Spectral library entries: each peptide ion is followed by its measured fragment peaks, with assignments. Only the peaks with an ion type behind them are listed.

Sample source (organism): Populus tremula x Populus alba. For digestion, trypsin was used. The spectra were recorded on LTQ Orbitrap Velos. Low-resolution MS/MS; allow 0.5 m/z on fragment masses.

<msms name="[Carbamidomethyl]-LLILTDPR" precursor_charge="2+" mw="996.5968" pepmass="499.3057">
<mz>143.14 157.06 175.05 256.14 272.11 284.21 387.15 397.27 398.31 488.26 490.50 510.36 593.41 601.37 602.39 611.28 708.46 709.49 714.42 715.44 726.44 727.54 827.59</mz>
<intensity>5 2 6 39 100 28 8 31 7 28 20 15 7 26 6 16 16 5 77 20 56 22 2</intensity>
<ion>"a1" "y1-H2O" "y1" "a2" "y2" "b2" "y3" "b3" "b3+i" "y4" "prec-H2O^2" "b4" "b5-H2O" "y5" "y5+i" "b5" "b6-H2O" "b6-H2O+i" "y6" "y6+i" "b6" "b6+i" "y7"</ion>
</msms>
Est. probability: 0.90